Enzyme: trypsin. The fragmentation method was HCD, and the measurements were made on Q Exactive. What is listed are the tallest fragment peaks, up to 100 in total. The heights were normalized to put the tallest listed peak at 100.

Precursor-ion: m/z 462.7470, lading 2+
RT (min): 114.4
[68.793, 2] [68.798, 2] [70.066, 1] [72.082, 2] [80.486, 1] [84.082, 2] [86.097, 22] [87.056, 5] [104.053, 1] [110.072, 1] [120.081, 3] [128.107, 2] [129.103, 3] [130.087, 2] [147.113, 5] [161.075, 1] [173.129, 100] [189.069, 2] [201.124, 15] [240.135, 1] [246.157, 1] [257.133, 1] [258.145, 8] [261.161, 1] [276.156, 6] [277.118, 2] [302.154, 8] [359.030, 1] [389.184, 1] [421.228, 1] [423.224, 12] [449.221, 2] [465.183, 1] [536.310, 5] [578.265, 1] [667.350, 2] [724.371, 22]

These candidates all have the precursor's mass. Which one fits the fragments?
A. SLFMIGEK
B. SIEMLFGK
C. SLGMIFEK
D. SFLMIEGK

Answer: C
The b and y ions that match come to 4 for A, 3 for B, 9 for C and 1 for D.

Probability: 99%
Explained peaks: [(147.11, "y(1) +K"), (276.16, "y(2) +E"), (423.22, "y(3) +F"), (536.31, "y(4) +I"), (667.35, "y(5) +M"), (724.37, "y(6) +G"), (201.12, "b(2) +SL"), (258.15, "b(3) +G"), (389.18, "b(4) +M"), (129.10, "y(1)-H2O"), (130.09, "y(1)-NH3"), (240.14, "b(3)-H2O"), (173.13, "a(2)"), (161.08, "internal GM-CO"), (189.07, "internal GM"), (261.16, "internal IF"), (277.12, "internal FE"), (302.15, "internal LGM"), (449.22, "internal GMIF"), (84.08, "imm(K-NH3)"), (86.10, "imm(L/I)"), (104.05, "imm(M)"), (120.08, "imm(F)")]